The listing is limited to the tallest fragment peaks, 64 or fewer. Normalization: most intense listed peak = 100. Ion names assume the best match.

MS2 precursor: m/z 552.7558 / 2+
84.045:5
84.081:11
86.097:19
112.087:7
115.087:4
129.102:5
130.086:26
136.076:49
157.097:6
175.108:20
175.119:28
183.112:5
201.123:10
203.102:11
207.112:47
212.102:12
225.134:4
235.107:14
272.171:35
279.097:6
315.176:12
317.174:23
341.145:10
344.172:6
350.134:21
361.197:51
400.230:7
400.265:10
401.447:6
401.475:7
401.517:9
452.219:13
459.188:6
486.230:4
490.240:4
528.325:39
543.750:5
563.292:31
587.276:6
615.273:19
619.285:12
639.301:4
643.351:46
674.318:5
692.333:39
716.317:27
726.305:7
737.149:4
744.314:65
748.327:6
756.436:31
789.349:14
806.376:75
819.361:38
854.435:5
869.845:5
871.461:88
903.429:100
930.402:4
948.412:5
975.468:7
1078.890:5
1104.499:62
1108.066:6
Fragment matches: 175.12 [y1]; 361.20 [y2]; 490.24 [y3]; 619.29 [y4]; 748.33 [y5]; 819.36 [y6]; 975.47 [y7]; 486.23 [b4]; 615.27 [b5]; 744.31 [b6]; 930.40 [b7]; 344.17 [y2-NH3]; 235.11 [b4-NH3²⁺]; 726.31 [b6-H2O]; 587.28 [a5]; 716.32 [a6]; 543.75 [parent-H2O²⁺]; 1104.50 [parent]; 84.05 [E-H2O immonium]; 112.09 [R-NH3 immonium]
Peptide call: ERAEEEWR
Chance of being right: 99%
Modifications: none
Molecular formula: C46H69N15O17
Monoisotopic mass: 1103.4996 Da
Precursor mass error: -2.3 ppm
Bonds covered: 7 of 7
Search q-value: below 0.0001
Precursor neutral mass: 1103.497 Da
Likely also present: TTPNEYQPR/2 at m/z 553.27, with 203.10 [b2]; 272.17 [y2]; 400.23 [y3]; 563.29 [y4]; 692.33 [y5]; 806.38 [y6]; 903.43 [y7]

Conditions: The biological source of the sample is Schistosoma mansoni. Experimental condition: material: esophageal fragment of adult worm; time: adult, 45 days after mouse infection. Protease used: trypsin. Which instrument? Q Exactive HF.